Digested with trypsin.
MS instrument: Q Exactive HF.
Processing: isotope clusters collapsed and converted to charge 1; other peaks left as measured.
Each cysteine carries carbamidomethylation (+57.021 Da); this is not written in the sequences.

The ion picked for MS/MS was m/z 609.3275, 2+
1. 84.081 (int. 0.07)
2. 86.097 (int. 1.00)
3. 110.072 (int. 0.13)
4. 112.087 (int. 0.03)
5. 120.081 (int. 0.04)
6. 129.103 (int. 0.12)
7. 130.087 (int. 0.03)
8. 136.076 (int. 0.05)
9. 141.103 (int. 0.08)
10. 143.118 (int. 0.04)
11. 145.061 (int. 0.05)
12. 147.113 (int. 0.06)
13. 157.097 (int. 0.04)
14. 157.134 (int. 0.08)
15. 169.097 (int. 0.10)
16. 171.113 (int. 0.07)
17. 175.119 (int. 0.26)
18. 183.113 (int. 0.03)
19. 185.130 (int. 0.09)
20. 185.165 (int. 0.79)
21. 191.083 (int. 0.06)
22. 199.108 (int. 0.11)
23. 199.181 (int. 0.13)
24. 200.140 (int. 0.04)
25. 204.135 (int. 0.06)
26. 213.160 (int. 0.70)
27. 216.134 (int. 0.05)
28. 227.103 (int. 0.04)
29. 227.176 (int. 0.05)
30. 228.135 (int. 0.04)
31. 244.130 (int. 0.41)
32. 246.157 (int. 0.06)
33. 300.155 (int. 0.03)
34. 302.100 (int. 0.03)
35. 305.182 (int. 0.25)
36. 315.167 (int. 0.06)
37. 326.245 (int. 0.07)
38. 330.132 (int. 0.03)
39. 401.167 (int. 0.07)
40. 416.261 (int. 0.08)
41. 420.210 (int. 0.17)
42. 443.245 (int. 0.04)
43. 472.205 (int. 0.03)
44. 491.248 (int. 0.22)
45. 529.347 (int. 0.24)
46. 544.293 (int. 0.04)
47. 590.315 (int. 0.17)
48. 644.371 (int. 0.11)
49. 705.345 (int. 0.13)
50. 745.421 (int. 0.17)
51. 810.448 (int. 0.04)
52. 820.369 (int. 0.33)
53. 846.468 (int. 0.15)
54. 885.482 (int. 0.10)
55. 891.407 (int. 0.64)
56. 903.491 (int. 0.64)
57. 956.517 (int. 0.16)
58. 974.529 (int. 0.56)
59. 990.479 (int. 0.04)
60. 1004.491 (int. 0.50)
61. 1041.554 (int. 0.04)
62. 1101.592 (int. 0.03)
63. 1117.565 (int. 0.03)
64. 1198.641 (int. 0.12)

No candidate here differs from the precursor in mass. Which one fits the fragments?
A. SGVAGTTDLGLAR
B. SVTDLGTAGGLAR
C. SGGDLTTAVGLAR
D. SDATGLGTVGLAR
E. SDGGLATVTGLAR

Option: A; peptide: SGVAGTTDLGLAR. Number of matched b and y ions: 12 for A, 3 for B, 4 for C, 3 for D and 3 for E.

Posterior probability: 99%
Ions assigned: L/I immonium at 86.097, R-NH3 immonium at 112.087, internal GV-CO at 129.103, internal VA-CO at 143.118, b(2) at 145.061, internal GV at 157.097, internal LA-CO at 157.134, internal VA at 171.113, y(1) at 175.119, internal LA at 185.130, a(3) at 216.134, internal GVA at 228.135, b(3) at 244.130, y(2) at 246.157, b(4) at 315.167, y(4) at 416.261, y(9)-H2O 2+ at 443.245, y(5) at 529.347, y(6) at 644.371, y(7) at 745.421, y(8) at 846.468, y(9)-H2O at 885.482, y(9) at 903.491, y(10)-H2O at 956.517, y(10) at 974.529